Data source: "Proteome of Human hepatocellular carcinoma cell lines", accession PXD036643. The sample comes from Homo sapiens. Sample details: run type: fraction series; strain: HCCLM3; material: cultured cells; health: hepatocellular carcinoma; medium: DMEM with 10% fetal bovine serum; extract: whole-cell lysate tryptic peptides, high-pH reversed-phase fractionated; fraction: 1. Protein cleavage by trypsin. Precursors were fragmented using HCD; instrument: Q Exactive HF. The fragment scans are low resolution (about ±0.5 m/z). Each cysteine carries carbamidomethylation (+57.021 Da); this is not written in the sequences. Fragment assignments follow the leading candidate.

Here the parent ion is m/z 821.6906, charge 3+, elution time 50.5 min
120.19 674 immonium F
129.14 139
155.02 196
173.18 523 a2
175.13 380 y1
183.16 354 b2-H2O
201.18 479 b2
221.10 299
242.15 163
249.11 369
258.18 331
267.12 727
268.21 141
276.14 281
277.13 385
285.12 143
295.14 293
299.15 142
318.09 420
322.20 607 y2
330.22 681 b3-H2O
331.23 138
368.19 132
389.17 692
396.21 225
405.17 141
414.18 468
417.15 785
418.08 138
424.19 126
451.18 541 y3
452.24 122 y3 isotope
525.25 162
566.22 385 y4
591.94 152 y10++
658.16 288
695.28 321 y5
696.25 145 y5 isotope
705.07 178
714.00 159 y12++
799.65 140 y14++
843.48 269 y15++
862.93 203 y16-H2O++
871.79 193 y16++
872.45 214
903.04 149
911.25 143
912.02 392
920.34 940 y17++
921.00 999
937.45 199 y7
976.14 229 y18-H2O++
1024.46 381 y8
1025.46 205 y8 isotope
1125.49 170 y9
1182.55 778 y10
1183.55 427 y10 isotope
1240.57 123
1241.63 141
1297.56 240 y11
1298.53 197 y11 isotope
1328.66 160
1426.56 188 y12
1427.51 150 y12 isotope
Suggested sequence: VTFFEPGSGDEN(+0.98)GTSNKEDEFR (0.98)
Chemical formula: C105H151N27O42 | Calculated monoisotopic mass: 2462.0510 Da | Error: -0.4 ppm | Share of listed intensity explained: 51% | Backbone bonds with an ion: 16 of 21 | Protein: Double-stranded RNA-binding protein Staufen homolog 1 (STAU1, O95793) | Residues: 383-404 | Taxon: Homo sapiens | Neutral mass: 2462.050 Da | Order not fixed by the main ion series: V1-T2, F3-E5, G9-D10, N16-K17